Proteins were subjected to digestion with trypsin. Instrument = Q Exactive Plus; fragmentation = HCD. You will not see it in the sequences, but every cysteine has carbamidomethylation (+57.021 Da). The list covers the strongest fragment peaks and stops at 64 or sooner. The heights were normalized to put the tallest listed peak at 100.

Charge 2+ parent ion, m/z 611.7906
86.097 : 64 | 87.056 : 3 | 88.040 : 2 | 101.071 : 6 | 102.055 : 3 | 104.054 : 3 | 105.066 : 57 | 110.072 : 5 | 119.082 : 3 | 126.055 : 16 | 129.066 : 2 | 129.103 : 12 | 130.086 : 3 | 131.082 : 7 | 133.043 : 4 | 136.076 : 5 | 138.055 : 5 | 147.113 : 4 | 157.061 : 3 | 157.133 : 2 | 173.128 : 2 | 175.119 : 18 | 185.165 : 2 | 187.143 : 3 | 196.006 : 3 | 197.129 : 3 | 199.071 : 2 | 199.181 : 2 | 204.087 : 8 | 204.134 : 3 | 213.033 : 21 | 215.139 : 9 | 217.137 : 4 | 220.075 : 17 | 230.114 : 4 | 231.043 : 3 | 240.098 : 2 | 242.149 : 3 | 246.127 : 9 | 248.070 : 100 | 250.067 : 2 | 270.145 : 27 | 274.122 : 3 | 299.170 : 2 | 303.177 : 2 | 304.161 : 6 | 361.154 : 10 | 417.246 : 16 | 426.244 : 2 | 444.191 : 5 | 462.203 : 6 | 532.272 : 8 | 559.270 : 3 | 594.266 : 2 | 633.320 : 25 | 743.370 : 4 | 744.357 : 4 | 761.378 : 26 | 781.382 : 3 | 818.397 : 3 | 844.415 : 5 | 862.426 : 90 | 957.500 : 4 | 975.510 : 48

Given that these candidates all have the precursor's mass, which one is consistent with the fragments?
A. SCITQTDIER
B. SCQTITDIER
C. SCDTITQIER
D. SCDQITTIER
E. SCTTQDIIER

SCITQTDIER (A). Ion matches (b and y): 11 for A, 7 for B, 5 for C, 5 for D and 5 for E.

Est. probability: 99%
Interpreted peaks: b(2) 248.070, y(7) 862.426, imm(L/I) 86.097, y(8) 975.510, y(6) 761.378, y(5) 633.320, y(1) 175.119, a(2) 220.075, y(3) 417.246, b(3) 361.154, IT internal 215.139, CI-CO internal 246.127, y(4) 532.272, imm(Q) 101.071, b(4) 462.203, y(2) 304.161, b(4)-H2O 444.191, y(7)-H2O 844.415, imm(C(cam)) 133.043, y(6)-NH3 744.357, y(8)-H2O 957.500, TQ internal 230.114, y(6)-H2O 743.370, CI internal 274.122, y(9)-H2O++ 559.270, imm(E) 102.055, IT-CO internal 187.143, IT-H2O internal 197.129, imm(D) 88.040